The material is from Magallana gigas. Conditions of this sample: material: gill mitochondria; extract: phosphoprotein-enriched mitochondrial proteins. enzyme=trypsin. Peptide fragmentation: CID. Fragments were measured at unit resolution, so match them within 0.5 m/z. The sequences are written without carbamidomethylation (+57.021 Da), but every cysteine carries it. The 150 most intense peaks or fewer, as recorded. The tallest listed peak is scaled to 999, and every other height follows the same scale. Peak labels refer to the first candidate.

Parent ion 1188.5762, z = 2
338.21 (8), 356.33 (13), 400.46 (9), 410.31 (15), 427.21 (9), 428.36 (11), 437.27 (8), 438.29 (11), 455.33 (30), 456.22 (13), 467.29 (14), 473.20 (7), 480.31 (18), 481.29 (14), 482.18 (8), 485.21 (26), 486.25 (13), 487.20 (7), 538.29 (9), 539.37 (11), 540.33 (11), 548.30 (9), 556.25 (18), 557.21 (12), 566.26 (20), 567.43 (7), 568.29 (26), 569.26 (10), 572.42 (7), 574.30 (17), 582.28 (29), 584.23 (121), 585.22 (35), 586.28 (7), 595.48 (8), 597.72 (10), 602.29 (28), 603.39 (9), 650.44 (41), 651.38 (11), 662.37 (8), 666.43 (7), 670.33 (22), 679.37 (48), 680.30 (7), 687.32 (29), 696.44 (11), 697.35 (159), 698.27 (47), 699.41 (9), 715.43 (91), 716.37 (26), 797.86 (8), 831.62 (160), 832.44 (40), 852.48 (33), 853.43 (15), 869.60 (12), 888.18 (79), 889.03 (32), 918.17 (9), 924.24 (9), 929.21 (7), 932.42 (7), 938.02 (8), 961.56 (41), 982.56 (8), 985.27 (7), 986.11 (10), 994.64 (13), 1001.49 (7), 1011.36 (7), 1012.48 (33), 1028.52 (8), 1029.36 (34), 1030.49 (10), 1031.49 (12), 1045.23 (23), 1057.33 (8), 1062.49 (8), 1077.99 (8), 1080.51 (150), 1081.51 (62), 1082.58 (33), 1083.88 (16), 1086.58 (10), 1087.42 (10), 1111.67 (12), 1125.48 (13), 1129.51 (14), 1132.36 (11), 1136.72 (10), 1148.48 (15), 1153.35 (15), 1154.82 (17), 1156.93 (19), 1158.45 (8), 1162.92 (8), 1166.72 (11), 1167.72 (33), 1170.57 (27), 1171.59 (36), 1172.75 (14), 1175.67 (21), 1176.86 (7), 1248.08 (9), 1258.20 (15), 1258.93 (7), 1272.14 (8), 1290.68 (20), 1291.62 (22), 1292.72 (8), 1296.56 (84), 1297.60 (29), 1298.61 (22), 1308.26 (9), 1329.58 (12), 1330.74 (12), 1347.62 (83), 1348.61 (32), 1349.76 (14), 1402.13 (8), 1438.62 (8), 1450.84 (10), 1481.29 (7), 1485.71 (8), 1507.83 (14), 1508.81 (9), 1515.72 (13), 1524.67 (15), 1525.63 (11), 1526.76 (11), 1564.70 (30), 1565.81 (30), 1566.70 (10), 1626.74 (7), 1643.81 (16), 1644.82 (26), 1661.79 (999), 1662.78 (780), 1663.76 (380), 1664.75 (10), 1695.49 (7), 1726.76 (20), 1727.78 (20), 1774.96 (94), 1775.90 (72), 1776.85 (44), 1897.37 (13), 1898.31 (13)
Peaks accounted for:
650.44,y5
852.48,y7 +SD
1080.51,y9 +PM
1290.68,y11 +PL
1347.62,y12 +G
1564.70,y14 +GC
1661.79,y15 +P
831.62,y15++
1774.96,y16 +I
888.18,y16++
1045.23,y20++
602.29,b7
715.43,b8 +I
1029.36,b11 +PGC
1296.56,b14 +GPL
1726.76,b18
1175.67,y10-H2O
1644.82,y15-NH3
485.21,b6-H2O
584.23,b7-H2O
697.35,b8-H2O
1012.48,b11-NH3
687.32,a8
585.22,b7-H2O isotope
603.39,b7 isotope
651.38,y5 isotope
698.27,b8-H2O isotope
716.37,b8 isotope
853.43,y7 isotope
1030.49,b11 isotope
1081.51,y9 isotope
1176.86,y10-H2O isotope
1297.60,b14 isotope
1348.61,y12 isotope
1565.81,y14 isotope
1662.78,y15 isotope
1727.78,b18 isotope
1775.90,y16 isotope
Candidate peptides:
#1 ESATGGVIPGCGPLPMSDGLFWK [99%]
Modified residues: only the fixed ones
Molecular formula: C106H162N26O32S2
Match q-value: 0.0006
Neutral mass: 2375.138 Da
Order not shown by the fragments: E1-A3, T4-V7, G10-C11, P13-L14, P15-M16, S17-D18, G19-K23